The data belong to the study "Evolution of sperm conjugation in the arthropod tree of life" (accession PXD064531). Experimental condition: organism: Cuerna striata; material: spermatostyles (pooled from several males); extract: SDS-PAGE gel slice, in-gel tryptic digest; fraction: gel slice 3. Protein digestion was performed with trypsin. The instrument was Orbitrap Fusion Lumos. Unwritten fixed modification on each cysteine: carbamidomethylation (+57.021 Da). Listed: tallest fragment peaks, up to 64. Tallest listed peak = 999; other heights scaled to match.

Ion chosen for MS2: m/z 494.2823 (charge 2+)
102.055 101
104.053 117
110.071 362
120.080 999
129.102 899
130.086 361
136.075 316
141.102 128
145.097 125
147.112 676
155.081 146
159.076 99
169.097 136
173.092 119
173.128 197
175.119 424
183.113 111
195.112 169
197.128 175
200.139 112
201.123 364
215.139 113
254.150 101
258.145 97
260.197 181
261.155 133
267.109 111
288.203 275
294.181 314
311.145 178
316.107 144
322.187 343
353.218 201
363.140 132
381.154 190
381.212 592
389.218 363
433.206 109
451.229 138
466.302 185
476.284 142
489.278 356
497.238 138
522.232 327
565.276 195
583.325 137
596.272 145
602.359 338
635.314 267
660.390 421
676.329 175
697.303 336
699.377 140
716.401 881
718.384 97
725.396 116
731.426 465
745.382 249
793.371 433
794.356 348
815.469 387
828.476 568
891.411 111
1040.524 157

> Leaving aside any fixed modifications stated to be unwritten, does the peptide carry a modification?
No modifications to list.

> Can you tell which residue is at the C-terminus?
Residue: arginine (R).

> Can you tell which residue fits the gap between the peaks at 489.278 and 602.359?
The gap comes to 113.081. The residue that fits is leucine or isoleucine (L/I), residue mass 113.084.

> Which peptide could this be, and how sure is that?
1. ATVNLSNIR	99%

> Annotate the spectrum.
175.119 -> y1 | 288.203 -> y2 | 489.278 -> y4 | 602.359 -> y5 | 716.401 -> y6 | 815.469 -> y7 | 173.092 -> b2 | 699.377 -> y6-NH3 | 155.081 -> b2-H2O | 254.150 -> b3-H2O | 145.097 -> a2

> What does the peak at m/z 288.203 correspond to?
The ion y2 accounts for m/z 288.203: the last 2 residues (IR), charge 1+.

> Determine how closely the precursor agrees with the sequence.
The mass error is -0.9 ppm, as the calculated m/z is 494.2827.